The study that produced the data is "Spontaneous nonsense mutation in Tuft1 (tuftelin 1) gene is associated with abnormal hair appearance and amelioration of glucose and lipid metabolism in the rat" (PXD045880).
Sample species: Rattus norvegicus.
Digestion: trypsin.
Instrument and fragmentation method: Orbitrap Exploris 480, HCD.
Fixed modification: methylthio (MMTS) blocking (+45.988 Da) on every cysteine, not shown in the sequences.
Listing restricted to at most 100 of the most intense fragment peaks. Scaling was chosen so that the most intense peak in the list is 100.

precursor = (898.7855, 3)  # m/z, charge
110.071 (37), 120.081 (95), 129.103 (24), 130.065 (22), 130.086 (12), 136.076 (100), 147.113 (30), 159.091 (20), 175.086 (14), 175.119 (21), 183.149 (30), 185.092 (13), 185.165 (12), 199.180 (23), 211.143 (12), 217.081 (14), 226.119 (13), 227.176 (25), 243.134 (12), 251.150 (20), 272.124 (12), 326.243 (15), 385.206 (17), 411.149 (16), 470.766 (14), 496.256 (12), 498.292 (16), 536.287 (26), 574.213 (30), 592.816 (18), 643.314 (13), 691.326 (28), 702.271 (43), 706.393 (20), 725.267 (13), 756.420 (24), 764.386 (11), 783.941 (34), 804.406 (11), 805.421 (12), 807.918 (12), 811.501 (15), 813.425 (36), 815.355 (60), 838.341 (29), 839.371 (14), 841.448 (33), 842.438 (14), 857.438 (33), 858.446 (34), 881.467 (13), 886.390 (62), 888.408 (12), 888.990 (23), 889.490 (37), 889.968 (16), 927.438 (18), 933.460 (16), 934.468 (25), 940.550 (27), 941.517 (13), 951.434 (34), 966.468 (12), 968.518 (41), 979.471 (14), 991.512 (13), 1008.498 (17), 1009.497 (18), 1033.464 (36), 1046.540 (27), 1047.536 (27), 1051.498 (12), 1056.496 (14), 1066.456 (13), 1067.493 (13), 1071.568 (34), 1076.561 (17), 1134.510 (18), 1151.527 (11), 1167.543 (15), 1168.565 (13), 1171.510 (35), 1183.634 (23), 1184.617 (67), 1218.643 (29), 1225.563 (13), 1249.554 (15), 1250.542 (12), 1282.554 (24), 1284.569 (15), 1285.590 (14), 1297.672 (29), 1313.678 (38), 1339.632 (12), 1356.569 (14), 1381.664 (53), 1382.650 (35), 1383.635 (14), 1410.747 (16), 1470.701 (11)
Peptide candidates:
#1 KHGLEVIYMIEPIDEYCVQQLK: 0.90
Modifications: only the fixed ones | Elemental formula: C121H192N28O35S3 | Error: +3.0 ppm | Bond coverage: 9 of 21 | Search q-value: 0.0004 | Neutral mass: 2693.335 Da | Order not fixed by the main ion series: K1-Y8, I10-E11, C17-L21
Interpreted peaks:
  110.07 imm(H)
  129.10 y1-H2O
  130.09 y1-NH3
  136.08 imm(Y)
  147.11 y1
  470.77 b8²⁺
  536.29 b9²⁺
  691.33 y11²⁺
  764.39 y6
  927.44 y7
  1056.50 y8
  1071.57 b9
  1171.51 y9
  1313.68 b11
  1381.66 y11
  1410.75 b12